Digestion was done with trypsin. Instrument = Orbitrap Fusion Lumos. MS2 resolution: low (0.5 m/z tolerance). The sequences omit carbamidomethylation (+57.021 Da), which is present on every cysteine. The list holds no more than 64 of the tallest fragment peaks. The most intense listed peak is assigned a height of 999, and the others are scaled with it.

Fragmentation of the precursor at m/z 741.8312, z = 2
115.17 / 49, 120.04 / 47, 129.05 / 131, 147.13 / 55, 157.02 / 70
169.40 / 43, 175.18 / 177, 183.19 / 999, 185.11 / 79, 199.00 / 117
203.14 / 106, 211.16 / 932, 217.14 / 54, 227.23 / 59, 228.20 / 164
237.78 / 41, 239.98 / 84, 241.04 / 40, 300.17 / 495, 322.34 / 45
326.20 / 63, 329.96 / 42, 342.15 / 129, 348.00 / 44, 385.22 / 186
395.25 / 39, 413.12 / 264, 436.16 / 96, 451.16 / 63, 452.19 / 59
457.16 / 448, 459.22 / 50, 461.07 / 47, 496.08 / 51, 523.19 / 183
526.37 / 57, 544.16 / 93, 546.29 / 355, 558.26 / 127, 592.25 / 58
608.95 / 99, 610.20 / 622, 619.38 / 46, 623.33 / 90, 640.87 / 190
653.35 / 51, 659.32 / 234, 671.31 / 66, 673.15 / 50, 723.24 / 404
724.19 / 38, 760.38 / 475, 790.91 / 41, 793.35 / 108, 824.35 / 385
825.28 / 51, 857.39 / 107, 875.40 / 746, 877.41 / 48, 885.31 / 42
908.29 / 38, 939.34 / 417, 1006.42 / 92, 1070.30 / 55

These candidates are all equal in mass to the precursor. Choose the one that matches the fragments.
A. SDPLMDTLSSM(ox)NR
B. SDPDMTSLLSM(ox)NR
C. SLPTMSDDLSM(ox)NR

The answer is SDPLMDTLSSM(ox)NR, option A.

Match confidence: 0.99
Marked peaks: 157.02 [y1-H2O+] | 175.18 [y1+] | 185.11 [b2-H2O+] | 203.14 [b2+] | 300.17 [b3+] | 385.22 [a4+] | 395.25 [b4-H2O+] | 413.12 [b4+] | 436.16 [y3+] | 523.19 [y4+] | 526.37 [b5-H2O+] | 544.16 [b5+] | 610.20 [y5+] | 640.87 [y11++] | 659.32 [b6+] | 723.24 [y6+] | 724.19 [y6+ iso1] | 760.38 [b7+] | 824.35 [y7+] | 825.28 [y7+ iso1] | 939.34 [y8+] | 1070.30 [y9+]